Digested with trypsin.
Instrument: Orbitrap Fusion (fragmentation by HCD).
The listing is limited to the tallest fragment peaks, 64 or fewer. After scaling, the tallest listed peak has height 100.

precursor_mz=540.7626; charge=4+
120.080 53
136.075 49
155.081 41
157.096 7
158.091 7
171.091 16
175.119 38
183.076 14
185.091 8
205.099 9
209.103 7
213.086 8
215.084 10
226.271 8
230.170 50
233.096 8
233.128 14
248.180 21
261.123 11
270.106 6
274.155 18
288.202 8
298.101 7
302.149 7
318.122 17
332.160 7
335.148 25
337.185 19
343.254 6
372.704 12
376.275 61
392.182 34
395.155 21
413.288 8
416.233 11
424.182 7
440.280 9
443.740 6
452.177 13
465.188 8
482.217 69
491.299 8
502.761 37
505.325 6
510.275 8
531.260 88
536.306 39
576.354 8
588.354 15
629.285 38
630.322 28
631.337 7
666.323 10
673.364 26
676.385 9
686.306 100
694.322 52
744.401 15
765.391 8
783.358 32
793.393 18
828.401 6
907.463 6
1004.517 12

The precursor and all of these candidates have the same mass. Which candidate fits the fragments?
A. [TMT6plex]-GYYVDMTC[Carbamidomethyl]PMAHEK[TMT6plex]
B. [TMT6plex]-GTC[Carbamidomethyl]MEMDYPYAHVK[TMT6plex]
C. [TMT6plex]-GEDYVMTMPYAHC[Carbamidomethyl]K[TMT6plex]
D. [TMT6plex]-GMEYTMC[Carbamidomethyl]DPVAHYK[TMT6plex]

[TMT6plex]-GEDYVMTMPYAHC[Carbamidomethyl]K[TMT6plex], labeled C. Matched b and y ions stand at 2 for A, 1 for B, 13 for C and 2 for D.

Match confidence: very strong, 99%
What each peak is:
imm(Y): 136.075
cleaved tag: 230.170
PYA internal: 332.160
y3++: 337.185
y4++: 372.704
y1: 376.275
b2: 416.233
y6++: 502.761
b3: 531.260
y2: 536.306
a4: 666.323
y3: 673.364
b4: 694.322
y4: 744.401
a5: 765.391
b5: 793.393
y5: 907.463
y6: 1004.517